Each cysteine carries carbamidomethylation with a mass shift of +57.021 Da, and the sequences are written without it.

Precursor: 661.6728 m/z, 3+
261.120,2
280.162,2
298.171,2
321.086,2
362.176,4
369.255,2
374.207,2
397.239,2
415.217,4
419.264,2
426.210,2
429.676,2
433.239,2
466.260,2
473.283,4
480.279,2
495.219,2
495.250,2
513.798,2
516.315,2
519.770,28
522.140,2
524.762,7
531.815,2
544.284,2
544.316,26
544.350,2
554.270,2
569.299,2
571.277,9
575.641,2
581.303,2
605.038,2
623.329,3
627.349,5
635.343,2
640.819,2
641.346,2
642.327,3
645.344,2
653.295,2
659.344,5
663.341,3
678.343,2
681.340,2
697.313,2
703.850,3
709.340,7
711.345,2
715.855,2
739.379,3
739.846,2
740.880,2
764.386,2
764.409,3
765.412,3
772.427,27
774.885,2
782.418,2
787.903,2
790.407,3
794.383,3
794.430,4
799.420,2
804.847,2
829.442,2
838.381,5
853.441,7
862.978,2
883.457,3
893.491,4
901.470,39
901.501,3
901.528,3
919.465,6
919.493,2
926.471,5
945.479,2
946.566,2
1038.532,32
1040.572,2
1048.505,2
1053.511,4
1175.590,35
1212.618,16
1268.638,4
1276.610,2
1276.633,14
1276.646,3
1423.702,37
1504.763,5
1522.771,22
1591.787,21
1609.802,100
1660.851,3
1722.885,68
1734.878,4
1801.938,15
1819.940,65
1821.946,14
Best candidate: YPLSVFTHHELDAQVAR, probability 99%
Modified residues: none
Matched intensity: 71%
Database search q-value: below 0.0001
Order not fixed by the main ion series: Q14-R17
Peaks accounted for: 261.120 = b2 | 374.207 = b3 | 473.283 = y4 | 495.219 = int. HELD | 519.770 = y9^2 | 544.316 = y5 | 659.344 = y6 | 711.345 = b12-H2O^2 | 772.427 = y7 | 790.407 = b7-H2O | 853.441 = y15-NH3^2 | 883.457 = y8-H2O | 901.470 = y8 | 945.479 = b8 | 1038.532 = y9 | 1175.590 = y10 | 1276.633 = y11 | 1423.702 = y12 | 1504.763 = y13-H2O | 1522.771 = y13 | 1591.787 = y14-H2O | 1609.802 = y14 | 1722.885 = y15 | 1801.938 = y16-H2O | 1819.940 = y16

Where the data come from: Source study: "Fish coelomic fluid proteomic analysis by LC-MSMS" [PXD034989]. The protease here was trypsin. Run on timsTOF Pro.